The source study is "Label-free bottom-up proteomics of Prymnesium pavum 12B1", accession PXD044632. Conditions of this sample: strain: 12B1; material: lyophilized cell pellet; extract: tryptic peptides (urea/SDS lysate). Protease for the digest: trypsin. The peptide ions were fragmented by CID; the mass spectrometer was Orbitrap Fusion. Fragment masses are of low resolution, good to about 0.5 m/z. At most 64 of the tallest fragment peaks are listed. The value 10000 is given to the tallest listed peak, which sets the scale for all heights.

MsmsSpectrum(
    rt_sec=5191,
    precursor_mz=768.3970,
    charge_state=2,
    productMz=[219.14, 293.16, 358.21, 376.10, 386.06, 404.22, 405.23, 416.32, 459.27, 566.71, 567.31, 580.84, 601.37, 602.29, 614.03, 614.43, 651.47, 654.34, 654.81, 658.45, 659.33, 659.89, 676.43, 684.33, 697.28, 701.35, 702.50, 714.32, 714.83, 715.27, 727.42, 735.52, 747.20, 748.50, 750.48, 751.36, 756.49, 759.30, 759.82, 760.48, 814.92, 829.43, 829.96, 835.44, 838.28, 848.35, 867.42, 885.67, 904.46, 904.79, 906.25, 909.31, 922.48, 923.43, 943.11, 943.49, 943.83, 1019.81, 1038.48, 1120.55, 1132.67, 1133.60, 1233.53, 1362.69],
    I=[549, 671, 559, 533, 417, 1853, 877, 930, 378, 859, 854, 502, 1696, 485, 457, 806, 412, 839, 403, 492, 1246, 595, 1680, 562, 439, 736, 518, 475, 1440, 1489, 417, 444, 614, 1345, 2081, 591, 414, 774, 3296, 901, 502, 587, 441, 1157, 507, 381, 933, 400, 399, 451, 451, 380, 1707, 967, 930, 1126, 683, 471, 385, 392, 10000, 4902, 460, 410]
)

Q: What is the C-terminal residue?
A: R = arginine.

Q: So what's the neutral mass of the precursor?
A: 1534.779 Da, calculated as (m/z − 1.00728) × 2.

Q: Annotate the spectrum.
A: 416.32: y3 +IQR | 601.37: y5 +GQ | 748.50: y6 +F | 835.44: y7 +S | 922.48: y8 +S | 1132.67: y10 +PL | 566.71: y10++ | 659.33: y12++ +GQ | 219.14: b2 +AF | 404.22: b4 +GQ | 614.43: b6 +PL | 701.35: b7 +S | 1120.55: b11 | 1233.53: b12 +I | 904.46: y8-H2O | 684.33: b7-NH3 | 759.82: precursor-H2O++ | 602.29: y5 isotope | 923.43: y8 isotope | 1133.60: y10 isotope

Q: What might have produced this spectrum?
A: AFGQPLSSFGQIQR
Confidence in the match: 99%

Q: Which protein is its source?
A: Isovaleryl-CoA dehydrogenase (AB1Y20_014616, A0AB34IB45), residues 316 to 329.

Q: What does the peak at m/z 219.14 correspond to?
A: For m/z 219.14, the assignment is b2: the first 2 residues (AF), charge 1+.

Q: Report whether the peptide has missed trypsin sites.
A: Missed cleavages: none.